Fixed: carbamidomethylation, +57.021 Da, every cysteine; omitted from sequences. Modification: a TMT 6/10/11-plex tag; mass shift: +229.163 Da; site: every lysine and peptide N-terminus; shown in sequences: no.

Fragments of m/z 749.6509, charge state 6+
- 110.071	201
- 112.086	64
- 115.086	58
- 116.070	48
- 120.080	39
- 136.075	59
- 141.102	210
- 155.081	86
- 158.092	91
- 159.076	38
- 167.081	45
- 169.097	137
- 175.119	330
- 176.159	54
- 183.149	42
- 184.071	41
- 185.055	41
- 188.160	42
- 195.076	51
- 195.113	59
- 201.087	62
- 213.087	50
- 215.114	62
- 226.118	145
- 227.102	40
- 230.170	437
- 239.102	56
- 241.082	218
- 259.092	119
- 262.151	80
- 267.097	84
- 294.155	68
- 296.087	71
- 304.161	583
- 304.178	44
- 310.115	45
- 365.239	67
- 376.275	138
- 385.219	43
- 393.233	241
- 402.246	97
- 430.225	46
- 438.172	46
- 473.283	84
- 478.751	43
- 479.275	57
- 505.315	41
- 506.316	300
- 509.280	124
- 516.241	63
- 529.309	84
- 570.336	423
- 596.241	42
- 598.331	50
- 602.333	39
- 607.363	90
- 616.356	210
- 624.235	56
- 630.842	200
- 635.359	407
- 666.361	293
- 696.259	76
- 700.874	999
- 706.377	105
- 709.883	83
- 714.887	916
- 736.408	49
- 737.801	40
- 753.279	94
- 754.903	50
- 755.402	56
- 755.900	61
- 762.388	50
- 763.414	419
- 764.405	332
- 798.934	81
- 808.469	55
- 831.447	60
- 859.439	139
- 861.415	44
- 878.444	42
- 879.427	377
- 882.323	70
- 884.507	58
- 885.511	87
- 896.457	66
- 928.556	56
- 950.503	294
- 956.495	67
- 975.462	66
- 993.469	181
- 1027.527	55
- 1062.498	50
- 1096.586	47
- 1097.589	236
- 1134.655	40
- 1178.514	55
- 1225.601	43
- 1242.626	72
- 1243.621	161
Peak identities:
175.119	y1 +R
402.246	y4 +GLG
473.283	y5 +A
570.336	y6 +P
950.503	y10
602.333	y12²⁺ +PR
630.842	y13²⁺ +G
666.361	y14²⁺ +A
714.887	y15²⁺ +P
763.414	y16²⁺ +P
509.280	y16³⁺
798.934	y17²⁺ +A
393.233	b1 +Y
506.316	b2 +L
635.359	b3 +E
764.405	b4 +E
879.427	b5 +D
993.469	b6 +N
158.092	y1-NH3
215.114	y2-NH3
385.219	y4-NH3
706.377	y15-NH3²⁺
754.903	y16-NH3²⁺
861.415	b5-H2O
975.462	b6-H2O
1062.498	b7-H3PO4
365.239	a1
607.363	a3
736.408	a4
141.102	internal-AP-CO
155.081	internal-GP
169.097	internal-AP
195.113	internal-PP
201.087	internal-AE
226.118	internal-PAG
227.102	internal-PE
241.082	internal-EE-H2O
259.092	internal-EE
310.115	internal-HGD
479.275	internal-PAGPR
110.071	immonium H
112.086	immonium R-NH3
136.075	immonium Y
230.170	tag ion
755.402	y16-NH3²⁺+i
755.900	y16-NH3²⁺+2i
ID: YLEEDNS[+79.9663]DES[+79.9663]DAEGEHGDGAEEEAPPAGPRPGPEPAGLGR
Probability: 90%
PTMs: phosphorylation on S7 and phosphorylation on S10
Chemical formula: C177[13C]4H273N50[15N]O79P2
Calculated monoisotopic mass: 4491.8492 Da
Bond coverage: 17 of 39
Protein: Protein unc-93 homolog B1 (UNC93B1, Q9H1C4)
Location: 541-580
Stretches of unproven order: S7-E23, P29-R30, P31-E34, G37-G39

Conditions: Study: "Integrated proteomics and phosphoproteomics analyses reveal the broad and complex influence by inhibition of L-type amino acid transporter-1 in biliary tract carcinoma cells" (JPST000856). Sample origin: Homo sapiens. Experimental condition: strain: KKU-100; material: biliary tract cancer cells; extract: IMAC phosphopeptide enrichment. The proteins had been digested by trypsin. Data acquired on Q Exactive.